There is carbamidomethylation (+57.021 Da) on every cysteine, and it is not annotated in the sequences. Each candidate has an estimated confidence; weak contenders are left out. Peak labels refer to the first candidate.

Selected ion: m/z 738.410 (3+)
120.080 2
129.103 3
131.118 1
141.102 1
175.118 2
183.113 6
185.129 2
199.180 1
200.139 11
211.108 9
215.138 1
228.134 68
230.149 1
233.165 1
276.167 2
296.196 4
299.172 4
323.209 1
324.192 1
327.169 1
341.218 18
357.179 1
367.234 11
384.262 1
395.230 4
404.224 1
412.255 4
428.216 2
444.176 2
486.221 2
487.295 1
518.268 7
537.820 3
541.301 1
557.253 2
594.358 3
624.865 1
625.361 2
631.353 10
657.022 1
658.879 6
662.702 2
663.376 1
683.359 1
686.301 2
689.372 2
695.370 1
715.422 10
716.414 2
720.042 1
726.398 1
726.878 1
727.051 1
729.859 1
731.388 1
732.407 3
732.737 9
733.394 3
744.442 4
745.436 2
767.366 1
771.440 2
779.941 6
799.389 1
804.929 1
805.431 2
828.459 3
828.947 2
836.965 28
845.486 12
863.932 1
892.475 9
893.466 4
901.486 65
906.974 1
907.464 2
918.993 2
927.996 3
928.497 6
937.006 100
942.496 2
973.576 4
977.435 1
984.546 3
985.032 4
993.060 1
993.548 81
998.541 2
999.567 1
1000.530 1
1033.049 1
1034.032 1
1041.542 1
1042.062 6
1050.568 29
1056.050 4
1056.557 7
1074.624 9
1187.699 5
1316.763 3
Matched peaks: y1 +R at 175.118, y2 +T at 276.167, y3 +Q at 404.224, y4 +N at 518.268, y5 +L at 631.353, y6 +L at 744.442, y7 +T at 845.486, y8 +K at 973.576, y8++ at 487.295, y9 +T at 1074.624, y9++ at 537.820, y10 +I at 1187.699, y10++ at 594.358, y11 +E at 1316.763, y11++ at 658.879, y12++ +L at 715.422, y13++ +E at 779.941, y14++ +N at 836.965, y15++ +E at 901.486, y16++ +A at 937.006, y17++ +L at 993.548, y17+++ at 662.702, y18++ +N at 1050.568, b2 +IN at 228.134, b3 +L at 341.218, b4 +A at 412.255, b5 +E at 541.301, y7-NH3 at 828.459, y15-H2O++ at 892.475, y16-H2O++ at 927.996, y16-NH3++ at 928.497, y17-H2O++ at 984.546, y17-NH3++ at 985.032, y18-NH3++ at 1042.062, b2-NH3 at 211.108, b3-H2O at 323.209, b3-NH3 at 324.192, b4-NH3 at 395.230, b13-H2O++ at 726.398, b13-NH3++ at 726.878, a2 at 200.139, a4 at 384.262, p-H2O+++ at 732.407, p-NH3+++ at 732.737, internal LA at 185.129, internal IT at 215.138, internal TK at 230.149, internal NLA at 299.172, internal NEL at 357.179, internal NLAE at 428.216, internal AENE at 444.176, internal ENEL at 486.221
Peptide call: INLAENELEITKTLLNQTR
Conf.: 0.99
Modified residues: none
Calculated mass: 2212.2063 Da
Cleavages seen: 18 of 18
Measured neutral mass: 2212.208 Da

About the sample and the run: The sample: run type: standard. Fragmentation = HCD. Source: synthetic peptides.